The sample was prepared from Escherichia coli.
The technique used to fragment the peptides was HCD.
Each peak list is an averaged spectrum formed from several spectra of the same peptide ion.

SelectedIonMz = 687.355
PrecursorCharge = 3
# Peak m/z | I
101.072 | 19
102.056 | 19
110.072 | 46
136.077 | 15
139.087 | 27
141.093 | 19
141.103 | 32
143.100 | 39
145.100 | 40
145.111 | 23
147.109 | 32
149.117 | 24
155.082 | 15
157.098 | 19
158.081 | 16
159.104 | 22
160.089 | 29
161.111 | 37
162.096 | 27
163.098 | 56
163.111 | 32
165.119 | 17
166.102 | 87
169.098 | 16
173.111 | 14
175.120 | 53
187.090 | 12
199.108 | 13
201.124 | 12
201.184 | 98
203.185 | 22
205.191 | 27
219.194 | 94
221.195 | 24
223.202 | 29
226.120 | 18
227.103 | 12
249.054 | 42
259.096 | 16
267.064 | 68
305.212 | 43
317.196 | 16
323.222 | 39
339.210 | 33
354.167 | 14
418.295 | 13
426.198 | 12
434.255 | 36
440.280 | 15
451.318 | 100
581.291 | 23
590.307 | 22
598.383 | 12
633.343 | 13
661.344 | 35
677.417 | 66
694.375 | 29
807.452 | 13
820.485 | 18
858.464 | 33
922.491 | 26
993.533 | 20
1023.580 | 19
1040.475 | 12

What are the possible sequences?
{"[iTRAQ8plex]-EM[Oxidation]LLDAM[Oxidation]ENPEK[iTRAQ8plex]": "99%"}

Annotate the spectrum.
451.318: y1+; 677.417: y3+; 339.210: y3++; 434.255: b1+; 581.291: b2+; 694.375: b3+; 807.452: b4+; 922.491: b5+; 993.533: b6+; 102.056: imm E; 305.212: whole tag

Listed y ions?
y1 and y3.

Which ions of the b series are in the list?
b1, b2, b3, b4, b5 and b6.

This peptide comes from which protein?
Formate acetyltransferase 1 (pflB, P09373), residues 714 to 725.